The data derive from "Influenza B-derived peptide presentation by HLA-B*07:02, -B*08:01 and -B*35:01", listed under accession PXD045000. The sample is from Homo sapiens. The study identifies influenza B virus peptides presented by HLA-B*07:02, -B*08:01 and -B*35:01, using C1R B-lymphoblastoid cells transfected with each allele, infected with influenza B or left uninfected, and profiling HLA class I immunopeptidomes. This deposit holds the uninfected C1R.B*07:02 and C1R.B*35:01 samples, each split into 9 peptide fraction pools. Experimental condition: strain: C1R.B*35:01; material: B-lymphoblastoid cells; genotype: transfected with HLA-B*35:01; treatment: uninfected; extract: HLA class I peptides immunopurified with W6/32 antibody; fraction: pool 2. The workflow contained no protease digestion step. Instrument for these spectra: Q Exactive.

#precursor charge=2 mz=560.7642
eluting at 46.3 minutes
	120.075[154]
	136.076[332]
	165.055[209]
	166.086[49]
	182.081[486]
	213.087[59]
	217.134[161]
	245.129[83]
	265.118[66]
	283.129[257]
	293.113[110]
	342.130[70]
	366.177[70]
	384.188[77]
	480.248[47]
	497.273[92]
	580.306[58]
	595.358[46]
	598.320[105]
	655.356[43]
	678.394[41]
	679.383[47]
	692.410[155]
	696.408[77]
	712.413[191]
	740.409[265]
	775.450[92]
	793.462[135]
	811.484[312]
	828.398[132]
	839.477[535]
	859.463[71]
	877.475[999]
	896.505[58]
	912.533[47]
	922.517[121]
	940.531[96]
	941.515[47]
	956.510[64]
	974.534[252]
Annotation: 136.08 [immonium Y] | 182.08 [y1] | 293.11 [y2-H2O] | 342.13 [int(PDE)] | 366.18 [b4-H2O] | 384.19 [b4] | 480.25 [b5-NH3] | 497.27 [b5] | 580.31 [b6-H2O] | 598.32 [b6]
Plausible peptides: {"NPTAITPDEY": 0.90}
Mods: none
Molecular formula: C49H73N11O19
Monoisotopic mass: 1119.5084 Da
Share of listed intensity explained: 23%
Order not shown by the fragments: N1-A4, P7-E9
Apparently also in the isolation window: FPPREIVTY, charge 2, m/z 561.30; its peaks: 245.13 [b2] | 283.13 [y2] | 740.41 [b6] | 839.48 [b7] | 877.48 [y7] | 940.53 [b8] | 974.53 [y8]